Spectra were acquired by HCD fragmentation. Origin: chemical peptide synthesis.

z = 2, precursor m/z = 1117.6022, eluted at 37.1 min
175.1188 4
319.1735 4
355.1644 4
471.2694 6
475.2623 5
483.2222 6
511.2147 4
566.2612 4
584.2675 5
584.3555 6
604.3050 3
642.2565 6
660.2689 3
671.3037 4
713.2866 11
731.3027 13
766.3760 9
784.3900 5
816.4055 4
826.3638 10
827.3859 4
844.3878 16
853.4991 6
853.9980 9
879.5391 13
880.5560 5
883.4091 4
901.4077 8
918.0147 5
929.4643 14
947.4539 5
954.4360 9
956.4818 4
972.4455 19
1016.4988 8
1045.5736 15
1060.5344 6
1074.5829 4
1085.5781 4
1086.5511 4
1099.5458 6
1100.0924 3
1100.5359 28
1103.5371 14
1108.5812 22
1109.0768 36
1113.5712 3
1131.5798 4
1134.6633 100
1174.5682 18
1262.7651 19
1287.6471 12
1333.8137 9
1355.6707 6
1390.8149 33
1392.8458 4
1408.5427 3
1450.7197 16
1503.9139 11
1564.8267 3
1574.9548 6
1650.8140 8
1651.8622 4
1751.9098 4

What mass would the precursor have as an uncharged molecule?
That works out to 2233.190 Da: (m/z − 1.00728) × 2.

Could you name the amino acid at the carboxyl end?
The residue is arginine (R).

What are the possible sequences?
SGPGTEMALGAKPSAPVVLGPAAR (99%)

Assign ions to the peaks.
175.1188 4 y1
319.1735 4 unassigned
355.1644 4 unassigned
471.2694 6 y5
475.2623 5 unassigned
483.2222 6 unassigned
511.2147 4 b6-H2O
566.2612 4 unassigned
584.2675 5 unassigned
584.3555 6 y6
604.3050 3 unassigned
642.2565 6 b7-H2O
660.2689 3 b7
671.3037 4 unassigned
713.2866 11 b8-H2O
731.3027 13 b8
766.3760 9 unassigned
784.3900 5 unassigned
816.4055 4 unassigned
826.3638 10 b9-H2O
827.3859 4 unassigned
844.3878 16 b9
853.4991 6 y18++
853.9980 9 y18++ iso1
879.5391 13 y9
880.5560 5 unassigned
883.4091 4 b10-H2O
901.4077 8 b10
918.0147 5 y19++
929.4643 14 unassigned
947.4539 5 unassigned
954.4360 9 b11-H2O
956.4818 4 unassigned
972.4455 19 b11
1016.4988 8 unassigned
1045.5736 15 y22++
1060.5344 6 unassigned
1074.5829 4 unassigned
1085.5781 4 unassigned
1086.5511 4 unassigned
1099.5458 6 unassigned
1100.0924 3 unassigned
1100.5359 28 b12
1103.5371 14 unassigned
1108.5812 22 p-H2O++
1109.0768 36 p-NH3++
1113.5712 3 unassigned
1131.5798 4 unassigned
1134.6633 100 y12
1174.5682 18 unassigned
1262.7651 19 y13
1287.6471 12 unassigned
1333.8137 9 y14
1355.6707 6 b15
1390.8149 33 y15
1392.8458 4 unassigned
1408.5427 3 unassigned
1450.7197 16 unassigned
1503.9139 11 y16
1564.8267 3 unassigned
1574.9548 6 y17
1650.8140 8 unassigned
1651.8622 4 unassigned
1751.9098 4 unassigned

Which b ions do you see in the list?
b7, b8, b9, b10, b11, b12 and b15.

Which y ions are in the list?
y1, y5, y6, y9, y12, y13, y14, y15, y16, y17, y18, y19 and y22.

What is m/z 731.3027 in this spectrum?
Peak at m/z 731.3027, assigned b8: the first 8 residues (SGPGTEMA), charge 1+.

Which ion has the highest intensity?
The peak at m/z 1134.6633 is y12: the last 12 residues (PSAPVVLGPAAR), charge 1+.